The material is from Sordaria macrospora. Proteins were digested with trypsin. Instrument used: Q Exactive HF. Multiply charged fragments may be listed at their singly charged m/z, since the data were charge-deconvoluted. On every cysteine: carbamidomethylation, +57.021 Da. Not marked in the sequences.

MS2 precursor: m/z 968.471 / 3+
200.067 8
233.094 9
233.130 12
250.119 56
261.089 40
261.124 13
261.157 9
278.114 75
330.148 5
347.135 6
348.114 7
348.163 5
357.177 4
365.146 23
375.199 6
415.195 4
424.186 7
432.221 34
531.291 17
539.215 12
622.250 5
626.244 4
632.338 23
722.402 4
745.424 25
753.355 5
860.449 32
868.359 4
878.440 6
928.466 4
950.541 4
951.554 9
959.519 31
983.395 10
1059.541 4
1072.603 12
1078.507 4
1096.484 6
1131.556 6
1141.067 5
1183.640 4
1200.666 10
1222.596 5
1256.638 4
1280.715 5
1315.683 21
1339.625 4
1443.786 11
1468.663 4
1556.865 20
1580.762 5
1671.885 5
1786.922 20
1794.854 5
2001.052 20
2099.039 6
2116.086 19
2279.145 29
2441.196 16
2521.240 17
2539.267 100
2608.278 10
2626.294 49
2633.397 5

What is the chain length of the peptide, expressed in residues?
Residues: 25.

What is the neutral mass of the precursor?
2902.391 Da. Working: subtract the proton mass 1.00728 from the m/z, then multiply by 3.

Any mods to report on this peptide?
Yes, this peptide has deamidation on N7.

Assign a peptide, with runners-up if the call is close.
NYSPYYN(deam)TIDDLKDQIVDLTVGNNK
Match probability: 95%

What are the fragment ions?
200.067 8 unknown
233.094 9 unknown
233.130 12 PY-CO internal
250.119 56 a2
261.089 40 b2-NH3
261.124 13 PY internal
261.157 9 y2
278.114 75 b2
330.148 5 unknown
347.135 6 b3-H2O
348.114 7 unknown
348.163 5 unknown
357.177 4 DQI internal
365.146 23 b3
375.199 6 y3
415.195 4 y4-NH3
424.186 7 PYY internal
432.221 34 y4
531.291 17 y5
539.215 12 PYYN(deam) internal
622.250 5 unknown
626.244 4 unknown
632.338 23 y6
722.402 4 y13++
745.424 25 y7
753.355 5 unknown
860.449 32 y8
868.359 4 unknown
878.440 6 unknown
928.466 4 unknown
950.541 4 unknown
951.554 9 unknown
959.519 31 y9
983.395 10 unknown
1059.541 4 unknown
1072.603 12 y10
1078.507 4 unknown
1096.484 6 unknown
1131.556 6 y20-NH3++
1141.067 5 unknown
1183.640 4 y11-NH3
1200.666 10 y11
1222.596 5 unknown
1256.638 4 unknown
1280.715 5 unknown
1315.683 21 y12
1339.625 4 unknown
1443.786 11 y13
1468.663 4 unknown
1556.865 20 y14
1580.762 5 unknown
1671.885 5 y15
1786.922 20 y16
1794.854 5 unknown
2001.052 20 y18
2099.039 6 y19-NH3
2116.086 19 y19
2279.145 29 y20
2441.196 16 unknown
2521.240 17 y22-H2O
2539.267 100 y22
2608.278 10 y23-H2O
2626.294 49 y23
2633.397 5 unknown

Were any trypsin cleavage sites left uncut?
1, located after K13.